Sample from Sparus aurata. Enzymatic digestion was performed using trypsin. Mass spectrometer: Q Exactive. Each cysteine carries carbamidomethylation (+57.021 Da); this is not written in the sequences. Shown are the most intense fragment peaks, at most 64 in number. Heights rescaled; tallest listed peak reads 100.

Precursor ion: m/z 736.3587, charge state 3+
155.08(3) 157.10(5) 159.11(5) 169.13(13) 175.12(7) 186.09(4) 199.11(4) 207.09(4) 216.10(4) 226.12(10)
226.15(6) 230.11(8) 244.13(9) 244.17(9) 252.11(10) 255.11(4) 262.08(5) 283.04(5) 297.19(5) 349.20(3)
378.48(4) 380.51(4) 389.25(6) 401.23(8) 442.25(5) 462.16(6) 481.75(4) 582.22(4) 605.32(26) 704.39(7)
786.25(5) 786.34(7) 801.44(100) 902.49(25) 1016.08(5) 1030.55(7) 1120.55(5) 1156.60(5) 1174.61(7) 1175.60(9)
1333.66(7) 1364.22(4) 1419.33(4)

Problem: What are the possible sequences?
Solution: VGSVTCEATQGSQTPVSETLR
Assignment confidence: very high

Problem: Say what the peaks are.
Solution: b2 (157.10); y1 (175.12); int. QG (186.09); int. TP (199.11); int. SQ (216.10); b3-H2O (226.12); int. TQ (230.11); b3 (244.13); int. TC (262.08); y3 (389.25); y7^2 (401.23); int. TCEA (462.16); y5 (605.32); y6 (704.39); b8-H2O (786.34); y7 (801.44); y8 (902.49); y9 (1030.55); y11-H2O (1156.60); y11 (1174.61); y11+i (1175.60)

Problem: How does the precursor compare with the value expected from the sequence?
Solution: Error +0.3 ppm vs. calculated m/z 736.3585.

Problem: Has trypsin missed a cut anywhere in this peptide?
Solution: No, none.